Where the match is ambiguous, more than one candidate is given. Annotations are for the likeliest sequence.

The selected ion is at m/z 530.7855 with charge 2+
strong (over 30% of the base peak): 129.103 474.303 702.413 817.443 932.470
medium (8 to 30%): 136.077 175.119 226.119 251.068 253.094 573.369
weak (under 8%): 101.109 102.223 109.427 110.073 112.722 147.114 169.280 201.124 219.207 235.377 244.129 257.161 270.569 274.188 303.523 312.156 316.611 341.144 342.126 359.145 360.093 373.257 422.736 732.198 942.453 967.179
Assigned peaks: 175.12 y1 +R | 274.19 y2 +V | 373.26 y3 +V | 474.30 y4 +T | 573.37 y5 +V | 702.41 y6 +E | 817.44 y7 +D | 932.47 y8 +D | 244.13 b2 +KD | 257.16 y2-NH3 | 226.12 b2-H2O | 341.14 b3-H2O | 342.13 b3-NH3 | 101.11 a1 | 201.12 int(VT)
Shortlist:
1. KDDEVTVVR: confident
Modifications: none
Elemental formula: C44H77N13O17
Calculated monoisotopic mass: 1059.5560 Da
Precursor mass error: +0.4 ppm

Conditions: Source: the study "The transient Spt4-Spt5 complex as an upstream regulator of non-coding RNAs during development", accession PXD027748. The sample derives from Paramecium tetraurelia. The study examines the role of the Spt4-Spt5 elongation complex in germline non-coding transcription during meiosis in Paramecium tetraurelia. Cells expressing 3xFLAG-tagged Spt4mB or Spt5m, and control cells, were harvested at the start of the sexual cycle, and anti-FLAG pull-downs were analysed by mass spectrometry to identify interacting proteins. Recorded for this sample: material: whole-cell extract; time: beginning of sexual cycle (meiosis); medium: WGP medium, then starved; extract: anti-FLAG immunoprecipitate. Cleaved with trypsin. The mass spectrometer was Q Exactive.